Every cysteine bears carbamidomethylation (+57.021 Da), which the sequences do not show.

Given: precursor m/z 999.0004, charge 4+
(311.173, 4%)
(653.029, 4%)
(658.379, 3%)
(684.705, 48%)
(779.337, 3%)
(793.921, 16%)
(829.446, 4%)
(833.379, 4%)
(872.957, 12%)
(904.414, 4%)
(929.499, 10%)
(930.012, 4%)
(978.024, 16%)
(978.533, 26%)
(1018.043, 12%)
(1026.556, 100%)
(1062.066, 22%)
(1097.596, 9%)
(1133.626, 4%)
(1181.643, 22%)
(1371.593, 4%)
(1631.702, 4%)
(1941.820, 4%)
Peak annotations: 1026.556 -> y18 2+; 684.705 -> y18 3+; 978.533 -> y17 2+ iso1; 1181.643 -> y22 2+; 1062.066 -> y19 2+; 793.921 -> y13 2+; 978.024 -> y17 2+; 1018.043 -> y18-NH3 2+; 872.957 -> y15 2+; 929.499 -> y16 2+; 1097.596 -> y20 2+; 829.446 -> y14 2+; 1631.702 -> b15; 1371.593 -> b13; 311.173 -> int(PAAA); 779.337 -> b7; 658.379 -> y5
Sequence: GPYSNPYSTPYSGPYPAAAPPLSAPNYPTISRPLICR, 0.90
Elemental formula: C183H270N46O53S
Theoretical neutral mass: 3991.9567 Da
Precursor mass error: +4.0 ppm
Bond coverage: 12 of 36
Protein: Fibulin-5 (FBLN5, Q9UBX5)
Neutral mass: 3991.972 Da
Order not shown by the fragments: G1-Y7, S8-G13, P14-Y15, P16-A17, P25-R32, P33-R37

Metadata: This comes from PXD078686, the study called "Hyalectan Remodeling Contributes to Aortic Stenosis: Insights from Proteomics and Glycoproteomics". Material from Homo sapiens was analysed. The proteins had been digested by trypsin. How were the spectra acquired? On Q Exactive HF, using HCD.